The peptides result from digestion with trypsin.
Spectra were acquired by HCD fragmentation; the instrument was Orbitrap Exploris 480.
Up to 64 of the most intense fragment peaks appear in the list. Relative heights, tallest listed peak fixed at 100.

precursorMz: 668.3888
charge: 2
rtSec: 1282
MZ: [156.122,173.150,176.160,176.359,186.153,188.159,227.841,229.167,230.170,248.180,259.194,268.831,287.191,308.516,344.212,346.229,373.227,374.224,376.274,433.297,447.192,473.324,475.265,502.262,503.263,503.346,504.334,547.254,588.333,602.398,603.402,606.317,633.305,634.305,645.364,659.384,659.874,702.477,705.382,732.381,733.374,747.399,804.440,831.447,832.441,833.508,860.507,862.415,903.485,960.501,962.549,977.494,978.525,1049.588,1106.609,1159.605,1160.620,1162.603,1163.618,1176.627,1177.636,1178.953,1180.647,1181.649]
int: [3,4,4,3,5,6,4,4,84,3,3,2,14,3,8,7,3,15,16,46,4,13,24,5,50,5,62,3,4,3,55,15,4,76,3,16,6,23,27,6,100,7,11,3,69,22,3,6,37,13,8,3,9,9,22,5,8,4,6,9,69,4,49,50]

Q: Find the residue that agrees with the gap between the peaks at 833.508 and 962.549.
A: Gap: 129.041 | Match: glutamate (E) | Residue mass: 129.043

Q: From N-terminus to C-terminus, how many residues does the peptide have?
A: Number of residues: 9.

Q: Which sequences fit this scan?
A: (tmt)-GSEMVVAGK(tmt) (prob. 99%)

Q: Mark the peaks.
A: cleaved tag = 230.17 | a1+ = 259.19 | b1+ = 287.19 | a2+ = 346.23 | b2+ = 374.22 | y1+ = 376.27 | y2+ = 433.30 | internal SEMV = 447.19 | a3+ = 475.27 | b3+ = 503.26 | y3+ = 504.33 | y4+ = 603.40 | b4+ = 634.31 | precursor-H2O++ = 659.38 | precursor-NH3++ = 659.87 | y5+ = 702.48 | a5+ = 705.38 | b5+ = 733.37 | b6+ = 832.44 | y6+ = 833.51 | b7+ = 903.49 | b8+ = 960.50 | y7+ = 962.55 | y8+ = 1049.59

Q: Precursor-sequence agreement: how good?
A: Calculated m/z: 668.3890; error: -0.2 ppm.

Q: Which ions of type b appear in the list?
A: b1, b2, b3, b4, b5, b6, b7 and b8.

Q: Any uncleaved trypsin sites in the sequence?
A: Zero missed sites.